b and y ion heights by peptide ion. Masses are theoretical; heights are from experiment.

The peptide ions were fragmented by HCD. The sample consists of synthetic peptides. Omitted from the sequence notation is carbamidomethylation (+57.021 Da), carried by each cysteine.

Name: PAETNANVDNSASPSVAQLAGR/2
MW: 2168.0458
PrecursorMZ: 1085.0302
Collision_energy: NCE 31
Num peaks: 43
169.10 20 b2
175.12 17 y1
232.14 43 y2
298.14 30 b3
303.18 32 y3
399.19 19 b4
416.26 20 y4
513.23 17 b5
544.32 26 y5
584.27 31 b6
615.36 53 y6
698.31 21 b7
714.43 7 y7
736.38 1 y15(2+)
797.38 31 b8
801.46 9 y8
885.94 3 y18(2+)
898.51 100 y9
912.41 22 b9
936.46 4 y19(2+)
985.54 59 y10
1000.99 2 y20(2+)
1026.45 5 b10
1056.58 27 y11
1113.48 4 b11
1143.61 39 y12
1184.52 8 b12
1257.65 39 y13
1271.55 6 b13
1368.60 1 b14
1372.68 76 y14
1455.63 1 b15
1471.75 20 y15
1554.70 5 b16
1585.79 30 y16
1625.74 1 b17
1656.83 11 y17
1753.80 2 b18
1770.87 11 y18
1866.88 1 b19
1871.92 5 y19
1937.92 2 b20
1994.94 1 b21

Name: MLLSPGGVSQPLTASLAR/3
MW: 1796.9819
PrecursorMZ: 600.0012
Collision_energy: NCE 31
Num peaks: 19
175.12 13 y1
245.13 4 b2
246.16 4 y2
358.22 2 b3
445.25 1 b4
446.27 3 y4
478.78 1 y9(2+)
517.31 3 y5
522.30 1 y10(2+)
600.34 100 y12(2+)
618.36 8 y6
656.34 3 b7
677.38 4 y14(2+)
731.44 3 y7
828.49 12 y8
842.44 1 b9
956.55 1 y9
970.50 2 b10
1043.58 1 y10

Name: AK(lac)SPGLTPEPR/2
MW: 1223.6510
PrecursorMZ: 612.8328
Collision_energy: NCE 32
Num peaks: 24
175.12 10 y1
272.16 100 b2
300.16 2 y5(2+)
356.70 1 y6(2+)
359.19 55 b3
401.21 1 y3
433.74 16 y8(2+)
456.25 6 b4
477.25 11 b9(2+)
477.26 11 y9(2+)
498.27 27 y4
513.27 1 b5
577.31 1 y10(2+)
599.31 19 y5
626.35 2 b6
712.40 5 y6
727.40 1 b7
769.42 12 y7
824.45 1 b8
866.47 93 y8
953.49 73 b9
953.51 73 y9
1050.55 1 b10
1153.62 1 y10

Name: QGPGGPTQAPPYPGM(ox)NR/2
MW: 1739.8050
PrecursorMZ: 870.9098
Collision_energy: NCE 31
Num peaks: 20
175.12 7 y1
186.09 8 b2
283.14 5 b3
289.16 1 y2
474.22 11 y8(2+)
493.22 2 y4
494.24 1 b6
590.27 63 y5
595.28 2 b7
778.37 12 y15(2+)
794.38 18 b9
850.39 16 y7
891.43 1 b10
947.44 100 y8
1018.48 30 y9
1146.54 9 y10
1151.55 1 b12
1248.60 3 b13
1344.64 1 y12
1458.68 1 y14

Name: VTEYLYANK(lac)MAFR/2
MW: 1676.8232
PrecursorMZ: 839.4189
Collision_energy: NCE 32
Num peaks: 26
175.12 19 y1
201.12 17 b2
322.19 11 y2
330.17 23 b3
393.22 14 y3
493.23 13 b4
524.26 13 y4
536.77 3 y8(2+)
593.31 3 y9(2+)
606.31 6 b5
643.31 1 b10(2+)
678.83 1 b11(2+)
724.38 14 y5
769.38 2 b6
838.42 39 y6
840.41 12 b7
909.46 63 y7
954.46 1 b8
1072.52 100 y8
1154.57 1 b9
1185.61 33 y9
1285.61 1 b10
1348.67 22 y10
1356.65 1 b11
1477.71 10 y11
1578.76 2 y12

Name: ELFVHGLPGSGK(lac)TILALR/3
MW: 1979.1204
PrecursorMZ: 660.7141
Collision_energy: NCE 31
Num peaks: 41
175.12 32 y1
236.67 1 y4(2+)
243.13 10 b2
288.20 11 y2
293.21 2 y5(2+)
313.67 1 b5(2+)
343.73 1 y6(2+)
359.24 40 y3
390.20 8 b3
398.72 1 b7(2+)
443.79 4 y7(2+)
447.25 1 b8(2+)
472.32 100 y4
475.76 1 b9(2+)
489.27 2 b4
547.79 1 b11(2+)
585.41 57 y5
592.85 25 y11(2+)
626.33 10 b5
647.84 1 b12(2+)
683.35 17 b6
686.46 89 y6
698.37 2 b13(2+)
746.44 2 y14(2+)
754.91 1 b14(2+)
796.44 42 b7
846.97 1 b16(2+)
869.50 1 y16(2+)
886.57 10 y7
893.49 1 b8
943.59 9 y8
950.51 3 b9
1030.63 5 y9
1037.54 4 b10
1087.65 6 y10
1094.56 9 b11
1184.70 7 y11
1294.68 3 b12
1354.81 1 y13
1395.73 1 b13
1508.81 1 b14

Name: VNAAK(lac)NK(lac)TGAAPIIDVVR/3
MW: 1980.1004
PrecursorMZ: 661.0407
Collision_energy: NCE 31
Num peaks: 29
175.12 59 y1
214.12 17 b2
274.19 20 y2
285.16 18 b3
357.73 1 y6(2+)
373.26 16 y3
406.26 31 y7(2+)
435.74 2 b7(2+)
441.77 5 y8(2+)
514.77 14 b9(2+)
550.29 10 b10(2+)
556.31 24 b5
601.37 33 y5
634.34 4 b12(2+)
670.35 9 b6
714.45 7 y6
804.93 4 b15(2+)
811.50 100 y7
813.46 1 y14(2+)
870.47 8 b7
882.54 12 y8
941.52 4 y17(2+)
953.58 8 y9
971.52 3 b8
1010.60 19 y10
1028.54 3 b9
1099.57 5 b10
1111.65 26 y11
1380.75 1 b13

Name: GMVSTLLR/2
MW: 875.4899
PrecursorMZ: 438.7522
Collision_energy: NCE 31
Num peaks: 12
175.12 16 y1
189.07 48 b2
288.14 8 b3
288.20 5 y2
295.19 1 y5(2+)
344.72 2 y6(2+)
375.17 3 b4
401.29 8 y3
410.24 3 y7(2+)
502.33 23 y4
589.37 100 y5
688.44 61 y6

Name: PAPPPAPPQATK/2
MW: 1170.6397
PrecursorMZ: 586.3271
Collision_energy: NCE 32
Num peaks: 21
147.11 14 y1
169.10 34 b2
248.16 3 y2
266.15 5 b3
321.18 5 y6(2+)
363.20 6 b4
405.23 12 y8(2+)
447.26 1 y4
453.76 76 y9(2+)
502.28 100 y10(2+)
531.29 7 b6
537.80 1 y11(2+)
544.31 2 y5
641.36 15 y6
712.40 3 y7
725.40 1 b8
809.45 34 y8
853.46 1 b9
906.50 29 y9
1003.56 5 y10
1025.54 4 b11

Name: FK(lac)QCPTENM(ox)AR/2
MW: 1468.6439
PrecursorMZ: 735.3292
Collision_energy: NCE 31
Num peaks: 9
175.12 15 y1
246.16 4 y2
348.19 98 b2
393.19 12 y3
476.25 28 b3
507.23 14 y4
636.28 15 y5
737.32 16 y6
834.38 100 y7

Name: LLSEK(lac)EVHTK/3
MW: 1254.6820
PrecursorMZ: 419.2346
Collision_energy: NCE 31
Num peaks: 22
147.11 32 y1
193.11 2 y3(2+)
227.18 38 b2
242.65 2 y4(2+)
248.16 49 y2
307.17 1 y5(2+)
314.21 3 b3
322.19 1 b5(2+)
385.22 46 y3
386.71 1 b6(2+)
407.23 46 y6(2+)
443.25 2 b4
471.75 18 y7(2+)
484.29 29 y4
515.26 100 y8(2+)
555.30 1 b9(2+)
571.81 23 y9(2+)
613.33 53 y5
643.37 1 b5
813.45 68 y6
942.49 13 y7
1029.52 10 y8

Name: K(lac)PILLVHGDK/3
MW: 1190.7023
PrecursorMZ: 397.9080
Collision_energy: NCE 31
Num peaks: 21
147.11 70 y1
228.61 47 y4(2+)
262.14 38 y2
278.15 14 y5(2+)
298.18 8 b2
319.16 70 y3
334.69 4 y6(2+)
391.23 22 y7(2+)
411.26 27 b3
437.28 8 b7(2+)
447.77 3 y8(2+)
456.22 100 y4
496.30 74 y9(2+)
523.31 21 b9(2+)
524.34 62 b4
555.29 36 y5
637.43 49 b5
668.37 68 y6
736.50 6 b6
781.46 90 y7
894.54 30 y8

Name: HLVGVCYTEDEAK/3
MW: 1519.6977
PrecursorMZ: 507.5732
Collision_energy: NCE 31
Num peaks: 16
147.11 100 y1
218.15 28 y2
251.15 31 b2
347.19 13 y3
350.22 6 b3
407.24 33 b4
415.20 6 b7(2+)
462.22 39 y4
506.31 64 b5
591.26 28 y5
652.28 2 b11(2+)
666.34 49 b6
692.31 28 y6
829.40 7 b7
855.37 38 y7
1015.40 6 y8